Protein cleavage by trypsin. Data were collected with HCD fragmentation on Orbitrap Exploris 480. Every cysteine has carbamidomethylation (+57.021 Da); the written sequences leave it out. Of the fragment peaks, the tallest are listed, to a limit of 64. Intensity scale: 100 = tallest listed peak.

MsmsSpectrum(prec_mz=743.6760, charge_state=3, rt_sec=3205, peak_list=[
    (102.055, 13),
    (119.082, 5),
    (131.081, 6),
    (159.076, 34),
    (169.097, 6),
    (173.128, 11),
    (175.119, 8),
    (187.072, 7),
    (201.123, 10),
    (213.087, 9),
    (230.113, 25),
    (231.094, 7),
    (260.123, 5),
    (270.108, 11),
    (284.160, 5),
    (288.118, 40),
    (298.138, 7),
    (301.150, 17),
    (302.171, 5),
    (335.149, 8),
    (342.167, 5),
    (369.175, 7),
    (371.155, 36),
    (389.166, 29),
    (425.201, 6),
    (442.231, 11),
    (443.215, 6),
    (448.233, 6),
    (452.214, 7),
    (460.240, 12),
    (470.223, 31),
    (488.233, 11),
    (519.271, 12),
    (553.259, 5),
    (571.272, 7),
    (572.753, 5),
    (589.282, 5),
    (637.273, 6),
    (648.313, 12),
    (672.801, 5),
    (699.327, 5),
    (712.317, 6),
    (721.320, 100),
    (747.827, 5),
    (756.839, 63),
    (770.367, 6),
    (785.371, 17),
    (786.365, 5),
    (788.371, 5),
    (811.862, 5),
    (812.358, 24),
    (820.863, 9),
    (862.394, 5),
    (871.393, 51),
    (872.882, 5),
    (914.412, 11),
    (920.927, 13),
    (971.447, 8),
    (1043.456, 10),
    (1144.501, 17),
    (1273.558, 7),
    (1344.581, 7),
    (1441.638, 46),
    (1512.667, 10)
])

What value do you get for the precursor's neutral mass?
In daltons, 2228.006, from (m/z − 1.00728) × 3.

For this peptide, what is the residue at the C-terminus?
Arginine (R).

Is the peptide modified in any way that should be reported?
Nope.

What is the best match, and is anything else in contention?
* TGETVTQAPAETEEHEAICR (prob. 99%)

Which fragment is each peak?
102.055 E immonium | 131.081 a2 | 159.076 b2 | 169.097 AP internal | 173.128 TV-CO internal | 175.119 y1 | 187.072 GE internal | 201.123 TV internal | 230.113 TQ internal | 260.123 a3 | 270.108 b3-H2O | 284.160 TVT-H2O internal | 288.118 b3 | 298.138 PAE internal | 301.150 TQA internal | 302.171 TVT internal | 335.149 y2 | 369.175 APAE internal | 371.155 b4-H2O | 389.166 b4 | 448.233 y3 | 460.240 a5 | 470.223 b5-H2O | 488.233 b5 | 519.271 y4 | 571.272 b6-H2O | 572.753 y9^2 | 589.282 b6 | 637.273 y10^2 | 648.313 y5 | 672.801 y11^2 | 699.327 b7-H2O | 712.317 y12-H2O^2 | 721.320 y12^2 | 747.827 y13-H2O^2 | 756.839 y13^2 | 770.367 b8-H2O | 785.371 y6 | 788.371 b8 | 811.862 y14-H2O^2 | 812.358 y14-NH3^2 | 820.863 y14^2 | 862.394 y15-H2O^2 | 871.393 y15^2 | 914.412 y7 | 920.927 y16^2 | 971.447 y17^2 | 1043.456 y8 | 1144.501 y9 | 1344.581 y11 | 1441.638 y12 | 1512.667 y13

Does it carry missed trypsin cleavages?
Zero.

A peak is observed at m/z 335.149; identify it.
For m/z 335.149, the assignment is y2: the last 2 residues (CR), charge 1+.

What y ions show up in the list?
y1, y2, y3, y4, y5, y6, y7, y8, y9, y10, y11, y12, y13, y14, y15, y16 and y17.